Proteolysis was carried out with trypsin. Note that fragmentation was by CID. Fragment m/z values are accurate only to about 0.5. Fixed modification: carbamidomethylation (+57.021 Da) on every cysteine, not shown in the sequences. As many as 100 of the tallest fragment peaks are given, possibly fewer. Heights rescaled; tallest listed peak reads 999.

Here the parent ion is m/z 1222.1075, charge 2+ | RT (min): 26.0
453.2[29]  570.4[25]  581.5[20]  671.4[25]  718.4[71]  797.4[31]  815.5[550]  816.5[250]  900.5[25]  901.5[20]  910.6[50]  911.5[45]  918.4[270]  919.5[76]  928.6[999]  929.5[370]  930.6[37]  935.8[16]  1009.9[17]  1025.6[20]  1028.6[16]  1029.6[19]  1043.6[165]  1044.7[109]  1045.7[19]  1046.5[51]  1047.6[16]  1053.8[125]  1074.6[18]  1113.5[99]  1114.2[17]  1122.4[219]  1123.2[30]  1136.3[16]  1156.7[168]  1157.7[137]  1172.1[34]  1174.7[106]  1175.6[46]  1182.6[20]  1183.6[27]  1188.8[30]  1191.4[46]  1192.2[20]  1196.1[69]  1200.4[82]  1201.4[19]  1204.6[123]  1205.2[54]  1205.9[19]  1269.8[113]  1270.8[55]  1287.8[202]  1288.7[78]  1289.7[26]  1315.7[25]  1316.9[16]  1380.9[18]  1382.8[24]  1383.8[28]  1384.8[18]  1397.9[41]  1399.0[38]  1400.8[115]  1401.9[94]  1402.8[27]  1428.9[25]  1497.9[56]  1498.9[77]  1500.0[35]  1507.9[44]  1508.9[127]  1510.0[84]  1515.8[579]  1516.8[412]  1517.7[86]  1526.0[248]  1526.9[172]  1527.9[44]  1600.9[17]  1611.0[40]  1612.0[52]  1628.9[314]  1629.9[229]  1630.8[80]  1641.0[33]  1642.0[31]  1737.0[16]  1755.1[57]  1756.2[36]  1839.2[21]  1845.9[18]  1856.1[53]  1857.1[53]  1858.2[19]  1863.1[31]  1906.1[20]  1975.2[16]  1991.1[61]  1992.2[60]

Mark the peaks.
y3 (453.2) | y4 (581.5) | y5 (718.4) | y6 (815.5) | y7 (928.6) | y8 (1043.6) | y9 (1156.7) | y10 (1269.8) | y11 (1397.9) | y12 (1526.0) | y13 (1641.0) | y14 (1755.1) | y15 (1856.1) | y18(2+) (1122.4) | b8 (918.4) | b9 (1046.5) | b10 (1174.7) | b11 (1287.8) | b12 (1400.8) | b13 (1515.8) | b14 (1628.9) | b16 (1863.1) | b17 (1991.1) | y6-H2O (797.4) | y7-H2O (910.6) | y8-H2O (1025.6) | y12-H2O (1507.9) | y12-NH3 (1508.9) | y14-H2O (1737.0) | b5-H2O (570.4) | b6-H2O (671.4) | b8-H2O (900.5) | b9-NH3 (1029.6) | b12-H2O (1382.8) | b12-NH3 (1383.8) | b13-H2O (1497.9) | b13-NH3 (1498.9) | b14-H2O (1611.0) | b14-NH3 (1612.0) | y17(2+) or b18(2+) (1053.8) | y6 M+1 (816.5) | b8 M+1 (919.5) | y7 M+1 (929.5) | y8 M+1 (1044.7) | b9 M+1 (1047.6) | y9 M+1 (1157.7) | b10 M+1 (1175.6) | b11 M+1 (1288.7) | b12-NH3 M+1 (1384.8) | y11 M+1 (1399.0) | b12 M+1 (1401.9) | b13-NH3 M+1 (1500.0) | y12-NH3 M+1 (1510.0) | b13 M+1 (1516.8) | y12 M+1 (1526.9) | b14 M+1 (1629.9) | y13 M+1 (1642.0) | y14 M+1 (1756.2) | y15 M+1 (1857.1) | b17 M+1 (1992.2)

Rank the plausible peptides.
* TVHSYTNDQQILDLPHKDYR (confidence 99%)

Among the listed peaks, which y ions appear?
y3, y4, y5, y6, y7, y8, y9, y10, y11, y12, y13, y14, y15 and y18.

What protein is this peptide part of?
Glyceraldehyde-3-phosphate dehydrogenase 1 (gapA, P09124), residues 177 to 196.

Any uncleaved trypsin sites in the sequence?
Uncut after K17; total 1.